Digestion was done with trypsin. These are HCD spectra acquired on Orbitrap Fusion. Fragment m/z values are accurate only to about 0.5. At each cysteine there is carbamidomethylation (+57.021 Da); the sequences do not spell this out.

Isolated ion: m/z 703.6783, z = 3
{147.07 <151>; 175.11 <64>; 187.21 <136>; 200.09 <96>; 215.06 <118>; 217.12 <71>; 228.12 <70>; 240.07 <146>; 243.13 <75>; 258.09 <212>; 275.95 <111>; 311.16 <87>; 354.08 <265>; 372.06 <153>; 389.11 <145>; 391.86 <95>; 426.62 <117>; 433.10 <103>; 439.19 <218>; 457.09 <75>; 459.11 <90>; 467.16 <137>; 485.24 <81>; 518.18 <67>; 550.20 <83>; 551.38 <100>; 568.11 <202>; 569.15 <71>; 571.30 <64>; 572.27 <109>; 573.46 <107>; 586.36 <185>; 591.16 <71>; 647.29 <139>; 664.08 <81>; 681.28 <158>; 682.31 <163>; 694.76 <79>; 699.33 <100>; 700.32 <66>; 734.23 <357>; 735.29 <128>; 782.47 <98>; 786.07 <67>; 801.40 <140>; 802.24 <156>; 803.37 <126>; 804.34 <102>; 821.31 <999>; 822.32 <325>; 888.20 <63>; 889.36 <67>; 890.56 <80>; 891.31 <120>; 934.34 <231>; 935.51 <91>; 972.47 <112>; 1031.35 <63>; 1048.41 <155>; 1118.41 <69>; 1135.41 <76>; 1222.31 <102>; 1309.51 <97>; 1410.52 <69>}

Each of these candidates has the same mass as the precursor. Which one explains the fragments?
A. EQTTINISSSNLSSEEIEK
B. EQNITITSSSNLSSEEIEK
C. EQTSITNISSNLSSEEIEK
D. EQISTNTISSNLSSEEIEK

Answer: B (EQNITITSSSNLSSEEIEK). Number of matched b and y ions: 15 for A, 19 for B, 13 for C and 13 for D.

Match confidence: high
Annotation:
147.07 y1
240.07 b2-H2O
243.13 b4²⁺
258.09 b2 or y2-H2O
275.95 y2
354.08 b3-H2O
372.06 b3
389.11 y3
457.09 a4
467.16 b4-H2O
485.24 b4
518.18 y4
568.11 y10²⁺ or b5-H2O
647.29 y5
681.28 b6-H2O
682.31 b6-NH3
699.33 b6
734.23 y6
735.29 y6+i
821.31 y7
822.32 y7+i
934.34 y8
935.51 y8+i
1031.35 y9-NH3
1048.41 y9
1118.41 y10-NH3
1135.41 y10
1309.51 y12
1410.52 y13